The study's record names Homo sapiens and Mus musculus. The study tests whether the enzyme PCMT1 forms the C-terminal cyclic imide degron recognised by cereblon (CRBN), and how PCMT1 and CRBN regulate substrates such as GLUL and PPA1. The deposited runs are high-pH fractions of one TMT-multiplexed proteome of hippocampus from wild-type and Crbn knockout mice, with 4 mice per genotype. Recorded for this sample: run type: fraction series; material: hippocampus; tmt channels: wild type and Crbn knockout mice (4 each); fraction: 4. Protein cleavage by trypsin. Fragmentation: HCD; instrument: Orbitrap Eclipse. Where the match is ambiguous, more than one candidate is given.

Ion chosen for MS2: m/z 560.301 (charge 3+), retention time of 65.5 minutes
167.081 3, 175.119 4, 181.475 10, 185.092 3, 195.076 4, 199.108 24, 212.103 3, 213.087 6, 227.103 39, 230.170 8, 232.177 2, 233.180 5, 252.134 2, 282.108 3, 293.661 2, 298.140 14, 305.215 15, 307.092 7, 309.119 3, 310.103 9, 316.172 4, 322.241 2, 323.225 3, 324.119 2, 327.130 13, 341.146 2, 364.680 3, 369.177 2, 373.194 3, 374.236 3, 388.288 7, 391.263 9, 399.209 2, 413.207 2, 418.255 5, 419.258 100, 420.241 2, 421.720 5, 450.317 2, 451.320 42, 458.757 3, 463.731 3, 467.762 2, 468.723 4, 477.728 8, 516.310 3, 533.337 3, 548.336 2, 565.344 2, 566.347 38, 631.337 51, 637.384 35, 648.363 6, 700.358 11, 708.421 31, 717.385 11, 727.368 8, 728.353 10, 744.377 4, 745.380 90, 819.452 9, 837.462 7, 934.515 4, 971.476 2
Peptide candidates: {"[TMTpro]-NPDNPEAADK[TMTpro]": "99%"}
Monoisotopic mass: 1677.8819 Da | Explained intensity: 80% | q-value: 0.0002 | Observed mass: 1677.881 Da
What each peak is: 185.092: internal PD-CO; 199.108: internal PE-CO; 212.103: internal NP; 213.087: internal PD; 227.103: internal PE; 298.140: internal PEA; 305.215: tag ion; 327.130: internal PDN; 341.146: internal NPE; 369.177: internal PEAA; 391.263: a1; 419.258: b1; 451.320: y1; 458.757: y6-H2O(2+); 467.762: y6(2+); 516.310: b2; 548.336: y2-H2O; 566.347: y2; 631.337: b3; 637.384: y3; 708.421: y4; 717.385: a4; 727.368: b4-H2O; 728.353: b4-NH3; 745.380: b4; 819.452: y5-H2O; 837.462: y5; 934.515: y6; 971.476: b6